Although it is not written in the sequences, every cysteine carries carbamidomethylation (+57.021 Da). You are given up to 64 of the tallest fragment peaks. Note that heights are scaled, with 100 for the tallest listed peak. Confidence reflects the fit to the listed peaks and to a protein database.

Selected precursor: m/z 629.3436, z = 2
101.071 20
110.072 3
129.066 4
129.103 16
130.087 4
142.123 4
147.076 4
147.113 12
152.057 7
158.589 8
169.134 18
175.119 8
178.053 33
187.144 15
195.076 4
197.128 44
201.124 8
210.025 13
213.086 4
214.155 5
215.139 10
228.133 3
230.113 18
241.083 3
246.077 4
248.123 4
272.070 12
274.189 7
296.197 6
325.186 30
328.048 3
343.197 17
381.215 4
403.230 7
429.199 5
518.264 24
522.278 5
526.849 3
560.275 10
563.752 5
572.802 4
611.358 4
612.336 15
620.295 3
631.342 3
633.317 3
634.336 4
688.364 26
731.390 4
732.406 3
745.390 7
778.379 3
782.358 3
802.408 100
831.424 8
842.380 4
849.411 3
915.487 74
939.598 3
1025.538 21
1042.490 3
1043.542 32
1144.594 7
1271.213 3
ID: ITQINGIDEVR
Chance of being right: 0.99
Next best: none in contention
Modified residues: none
Chemical formula: C53H92N16O19
Precursor error: +0.1 ppm
Explained intensity: 63%
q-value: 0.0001
From protein: Cell division protein FtsX (ftsX, P0AC30)
Residues: 195-205
Observed mass: 1256.673 Da
Stretches of unproven order: none
Peak assignments:
175.12	y1
274.19	y2
403.23	y3
518.26	y4
631.34	y5
688.36	y6
802.41	y7
915.49	y8
1043.54	y9
522.28	y9 2+
1144.59	y10
572.80	y10 2+
215.14	b2
343.20	b3
1025.54	y9-H2O
197.13	b2-H2O
325.19	b3-H2O
187.14	a2
228.13	internal-IN
230.11	internal-TQ
101.07	imm Q

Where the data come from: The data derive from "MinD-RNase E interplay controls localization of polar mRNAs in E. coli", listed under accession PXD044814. Organism of origin: Escherichia coli. Sample details: strain: chi1488 (minicell-producing); material: minicells (cell poles); extract: anti-GFP pull-down of MS2-GFP-bound RNA, on-bead tryptic digest. Protease used: trypsin. Recorded on Q Exactive Plus. The peak lists were processed by MaxQuant, which moves fragments of known charge to their 1+ m/z.